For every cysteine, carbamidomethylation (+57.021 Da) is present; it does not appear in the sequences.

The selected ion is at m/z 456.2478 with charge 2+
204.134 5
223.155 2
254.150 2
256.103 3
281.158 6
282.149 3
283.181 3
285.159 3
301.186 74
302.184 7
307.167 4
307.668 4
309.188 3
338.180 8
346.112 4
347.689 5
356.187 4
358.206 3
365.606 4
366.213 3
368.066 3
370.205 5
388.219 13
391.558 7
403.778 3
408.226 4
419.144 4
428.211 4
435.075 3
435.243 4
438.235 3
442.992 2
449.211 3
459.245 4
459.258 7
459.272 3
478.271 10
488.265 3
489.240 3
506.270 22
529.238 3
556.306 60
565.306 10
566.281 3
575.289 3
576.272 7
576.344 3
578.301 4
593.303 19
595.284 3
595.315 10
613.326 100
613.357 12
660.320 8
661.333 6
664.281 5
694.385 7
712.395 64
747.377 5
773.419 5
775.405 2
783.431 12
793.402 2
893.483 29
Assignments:
mz,ion
204.134,y2 +GK
301.186,y3 +P
388.219,y4 +S
459.258,y5 +A
556.306,y6 +P
613.326,y7 +G
307.167,y7(2+)
712.395,y8 +V
783.431,y9 +A
356.187,b4
370.205,y4-H2O
595.315,y7-H2O
694.385,y8-H2O
281.158,b3-H2O
338.180,b4-H2O
506.270,b6-H2O
593.303,b7-H2O
747.377,b9-H2O
254.150,int VGP
Likeliest peptide: QAVGPASPGK
Estimated probability: 99%
Alternatives: nothing close
Modified residues: none; Formula: C39H66N12O13; Monoisotopic mass: 910.4872 Da; Precursor error: -6.8 ppm; Termini: one end was not made by the enzyme; Residues whose order the peaks leave open: G9-K10

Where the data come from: Taxonomy: Bos taurus. Enzyme used for proteolysis: trypsin. Data were collected on timsTOF Pro.